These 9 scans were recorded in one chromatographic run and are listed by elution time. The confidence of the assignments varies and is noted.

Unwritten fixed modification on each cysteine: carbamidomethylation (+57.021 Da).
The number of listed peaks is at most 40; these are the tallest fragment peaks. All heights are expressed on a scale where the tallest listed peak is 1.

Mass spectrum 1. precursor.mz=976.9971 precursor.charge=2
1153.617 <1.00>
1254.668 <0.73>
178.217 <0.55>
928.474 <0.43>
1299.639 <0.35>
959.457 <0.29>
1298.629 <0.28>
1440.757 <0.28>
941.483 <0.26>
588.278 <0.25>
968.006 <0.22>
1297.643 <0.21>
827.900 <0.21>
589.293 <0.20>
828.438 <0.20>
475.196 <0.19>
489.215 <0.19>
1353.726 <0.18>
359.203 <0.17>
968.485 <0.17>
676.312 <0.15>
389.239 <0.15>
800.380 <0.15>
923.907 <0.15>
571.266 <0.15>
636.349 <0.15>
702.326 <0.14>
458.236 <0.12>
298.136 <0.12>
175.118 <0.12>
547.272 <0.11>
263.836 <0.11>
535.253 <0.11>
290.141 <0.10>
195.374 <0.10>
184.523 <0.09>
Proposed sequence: APESQSVTPKPLETEPSR 99%
Calculated monoisotopic mass: 1951.9851 Da | Precursor error: -2.8 ppm | Matched intensity: 51% | Bond coverage: 10 of 17 | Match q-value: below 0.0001 | Protein's organism: Homo sapiens
Fragment ions: y1 175.12 | y3 359.20 | y5 589.29 | y8 928.47 | y10 1153.62 | y11 1254.67 | y12 1353.73 | y13 1440.76 | y15++ 828.44 | y17++ 941.48 | b3 298.14 | b8 800.38 | precursor-H2O++ 968.01 | precursor-NH3++ 968.49

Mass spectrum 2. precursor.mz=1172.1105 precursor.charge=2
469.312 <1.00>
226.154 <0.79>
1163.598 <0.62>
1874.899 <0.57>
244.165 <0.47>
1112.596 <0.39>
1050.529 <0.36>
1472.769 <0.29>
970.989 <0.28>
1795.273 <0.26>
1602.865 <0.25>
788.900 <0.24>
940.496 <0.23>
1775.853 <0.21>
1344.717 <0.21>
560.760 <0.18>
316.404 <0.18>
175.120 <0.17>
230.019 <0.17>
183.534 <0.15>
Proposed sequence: KKNEELEQLYQDQEVPKPK 90%
Calculated monoisotopic mass: 2342.2118 Da | Precursor error: -2.3 ppm | Matched intensity: 73% | Bond coverage: 7 of 18 | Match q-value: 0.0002 | Protein's organism: Homo sapiens
Fragment ions: y2 244.17 | y4 469.31 | y8 940.50 | y11 1344.72 | y12 1472.77 | b9 1112.60 | b14 1775.85 | b15 1874.90 | b17++ 1050.53 | y2-H2O 226.15 | precursor-NH3++ 1163.60

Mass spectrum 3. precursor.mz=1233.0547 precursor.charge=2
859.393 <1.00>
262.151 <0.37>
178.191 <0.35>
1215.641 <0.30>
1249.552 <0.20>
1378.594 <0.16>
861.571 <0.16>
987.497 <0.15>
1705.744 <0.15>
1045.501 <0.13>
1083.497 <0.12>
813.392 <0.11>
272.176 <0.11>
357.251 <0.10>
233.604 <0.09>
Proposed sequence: WIEETTAQQEMMKPGQAEDSR 90%
Calculated monoisotopic mass: 2464.0999 Da | Precursor error: -2.0 ppm | Matched intensity: 68% | Bond coverage: 7 of 20 | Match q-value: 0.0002 | Protein's organism: Homo sapiens
Fragment ions: y2 262.15 | y8 859.39 | y9 987.50 | y11 1249.55 | y12 1378.59 | y15 1705.74 | y19++ 1083.50 | b7-H2O 813.39 | a2 272.18

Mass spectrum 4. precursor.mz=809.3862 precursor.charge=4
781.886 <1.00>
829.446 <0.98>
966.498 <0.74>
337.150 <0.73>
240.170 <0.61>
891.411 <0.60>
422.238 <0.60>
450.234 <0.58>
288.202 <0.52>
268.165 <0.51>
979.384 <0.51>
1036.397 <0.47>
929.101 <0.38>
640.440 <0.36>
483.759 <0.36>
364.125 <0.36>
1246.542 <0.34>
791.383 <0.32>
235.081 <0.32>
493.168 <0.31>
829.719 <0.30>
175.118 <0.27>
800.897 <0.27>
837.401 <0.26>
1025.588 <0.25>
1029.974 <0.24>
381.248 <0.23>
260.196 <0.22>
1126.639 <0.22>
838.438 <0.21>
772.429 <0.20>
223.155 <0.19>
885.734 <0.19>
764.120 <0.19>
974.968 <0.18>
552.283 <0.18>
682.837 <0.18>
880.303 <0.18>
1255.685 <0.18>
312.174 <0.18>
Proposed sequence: [Gln->pyro-Glu]-QAPGLLWDASHQQEQPTSSSHHGGAGAVEIR 90%
Calculated monoisotopic mass: 3233.5239 Da | Precursor error: -2.5 ppm | Matched intensity: 57% | Bond coverage: 11 of 30 | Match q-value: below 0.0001 | Protein's organism: Homo sapiens
Fragment ions: y1 175.12 | y2 288.20 | y8 772.43 | y9 829.45 | y10 966.50 | y10++ 483.76 | y11++ 552.28 | y14++ 682.84 | y16++ 781.89 | y25+++ 891.41 | y26+++ 929.10 | b4 337.15 | b5 450.23 | y17-NH3++ 837.40 | y20-NH3++ 1029.97 | a5 422.24 | internal-PGL 268.17 | internal-PGLL 381.25

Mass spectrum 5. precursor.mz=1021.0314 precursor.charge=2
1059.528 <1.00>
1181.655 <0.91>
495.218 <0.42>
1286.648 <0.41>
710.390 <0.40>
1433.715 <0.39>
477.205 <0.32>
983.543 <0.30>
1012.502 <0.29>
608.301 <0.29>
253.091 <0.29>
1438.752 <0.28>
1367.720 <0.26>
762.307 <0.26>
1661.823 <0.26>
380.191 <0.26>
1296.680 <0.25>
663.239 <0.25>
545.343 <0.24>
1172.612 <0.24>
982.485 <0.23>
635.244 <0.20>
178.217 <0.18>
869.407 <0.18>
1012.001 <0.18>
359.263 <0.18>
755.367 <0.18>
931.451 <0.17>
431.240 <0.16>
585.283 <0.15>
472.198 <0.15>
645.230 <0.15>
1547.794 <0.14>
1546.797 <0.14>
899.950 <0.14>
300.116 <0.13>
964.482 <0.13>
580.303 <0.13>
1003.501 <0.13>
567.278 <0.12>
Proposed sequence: ATSETLAADPTPAATIVHFK 90%
Calculated monoisotopic mass: 2040.0528 Da | Precursor error: -2.2 ppm | Matched intensity: 23% | Bond coverage: 5 of 19 | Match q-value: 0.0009 | Protein's organism: Homo sapiens
Fragment ions: y3 431.24 | y11 1181.66 | y12 1296.68 | y13 1367.72 | y14 1438.75 | b5-H2O 472.20 | b6-H2O 585.28 | precursor-NH3++ 1012.50
Probable co-eluting peptide: ELHDLFNLPHDRPYFK (2+, m/z 1021.02): b3 380.19 | b4 495.22 | b5 608.30 | y5 710.39 | b6 755.37 | b7 869.41 | b8 982.49 | y8 1059.53 | y9 1172.61 | y10 1286.65 | y11 1433.72 | y12 1546.80 | y13 1661.82

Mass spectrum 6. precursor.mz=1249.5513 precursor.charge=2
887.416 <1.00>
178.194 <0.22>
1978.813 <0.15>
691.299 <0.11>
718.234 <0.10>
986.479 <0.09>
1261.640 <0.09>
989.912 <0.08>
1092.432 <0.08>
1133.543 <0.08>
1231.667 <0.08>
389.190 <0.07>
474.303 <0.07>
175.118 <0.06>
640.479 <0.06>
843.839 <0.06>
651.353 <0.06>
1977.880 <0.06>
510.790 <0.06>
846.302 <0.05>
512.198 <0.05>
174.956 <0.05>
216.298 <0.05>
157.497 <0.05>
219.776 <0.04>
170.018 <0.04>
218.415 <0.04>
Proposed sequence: TFTGLPCNCADQFVPVCGQNGR 90%
Calculated monoisotopic mass: 2497.0937 Da | Precursor error: -2.3 ppm | Matched intensity: 53% | Bond coverage: 6 of 21 | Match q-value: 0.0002 | Protein's organism: Homo sapiens
Fragment ions: y1 175.12 | y6 691.30 | y8 887.42 | y9 986.48 | y10 1133.54 | y17 1978.81 | y17++ 989.91

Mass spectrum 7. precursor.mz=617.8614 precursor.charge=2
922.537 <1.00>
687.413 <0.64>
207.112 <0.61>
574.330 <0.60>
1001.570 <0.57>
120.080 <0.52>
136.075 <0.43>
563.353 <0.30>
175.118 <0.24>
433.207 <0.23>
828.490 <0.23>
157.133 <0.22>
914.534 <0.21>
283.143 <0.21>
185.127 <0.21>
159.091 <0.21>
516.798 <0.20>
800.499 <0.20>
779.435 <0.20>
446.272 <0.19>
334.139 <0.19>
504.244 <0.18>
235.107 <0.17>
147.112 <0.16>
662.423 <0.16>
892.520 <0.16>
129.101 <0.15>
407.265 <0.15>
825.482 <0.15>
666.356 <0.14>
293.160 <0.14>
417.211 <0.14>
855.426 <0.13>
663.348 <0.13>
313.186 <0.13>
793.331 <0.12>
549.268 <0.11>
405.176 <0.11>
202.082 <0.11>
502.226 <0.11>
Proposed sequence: LAQPYVGVFLK 99%
Calculated monoisotopic mass: 1233.7121 Da | Precursor error: -3.2 ppm | Matched intensity: 38% | Bond coverage: 7 of 10 | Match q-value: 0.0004 | Protein's organism: Homo sapiens
Fragment ions: y1 147.11 | y3 407.27 | y5 563.35 | y6 662.42 | y7 825.48 | y8 922.54 | b2 185.13 | b3 313.19 | y1-H2O 129.10 | a2 157.13 | internal-PYVG 417.21 | internal-PYVGVF 663.35 | imm(F) 120.08 | imm(Y) 136.08

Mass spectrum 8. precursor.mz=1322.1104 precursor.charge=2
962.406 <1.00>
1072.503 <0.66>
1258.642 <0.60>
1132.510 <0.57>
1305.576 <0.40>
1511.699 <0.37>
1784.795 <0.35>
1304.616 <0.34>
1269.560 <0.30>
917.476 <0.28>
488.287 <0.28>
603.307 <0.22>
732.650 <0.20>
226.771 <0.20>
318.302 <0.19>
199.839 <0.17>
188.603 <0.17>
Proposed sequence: GDVIDPYVCIEIHGIPADCSEQR 60%; alternatively another sequence or form 40%
Fragment ions: y8 962.41 | y10 1132.51 | y11 1269.56 | y15 1784.80 | y18++ 1072.50 | b13 1511.70

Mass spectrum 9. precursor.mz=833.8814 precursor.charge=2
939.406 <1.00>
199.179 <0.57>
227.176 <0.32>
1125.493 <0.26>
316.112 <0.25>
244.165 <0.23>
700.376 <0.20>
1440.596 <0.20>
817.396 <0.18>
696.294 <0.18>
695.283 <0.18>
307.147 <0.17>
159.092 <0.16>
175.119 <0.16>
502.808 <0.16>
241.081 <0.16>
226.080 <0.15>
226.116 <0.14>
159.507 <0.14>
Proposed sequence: LLAEDWPFGAEMCK 90%
Calculated monoisotopic mass: 1665.7531 Da | Precursor error: -2.9 ppm | Matched intensity: 65% | Bond coverage: 5 of 13 | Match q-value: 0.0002 | Protein's organism: Homo sapiens
Fragment ions: y2 307.15 | y6 695.28 | y8 939.41 | y9 1125.49 | y12 1440.60 | b2 227.18 | a2 199.18 | internal-AED 316.11 | imm(W) 159.09

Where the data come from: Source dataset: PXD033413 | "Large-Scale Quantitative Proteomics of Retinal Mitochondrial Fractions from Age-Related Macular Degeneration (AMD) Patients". Organism of origin: Homo sapiens. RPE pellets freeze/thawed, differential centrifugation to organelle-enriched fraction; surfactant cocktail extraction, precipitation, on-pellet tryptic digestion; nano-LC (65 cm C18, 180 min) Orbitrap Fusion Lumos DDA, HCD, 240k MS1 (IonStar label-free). Recorded for this sample: material: retinal pigment epithelium, organelle-enriched fraction; clinical group: early AMD (Minnesota Grading System stage 2). Proteins were subjected to digestion with trypsin. Measured on Orbitrap Fusion Lumos.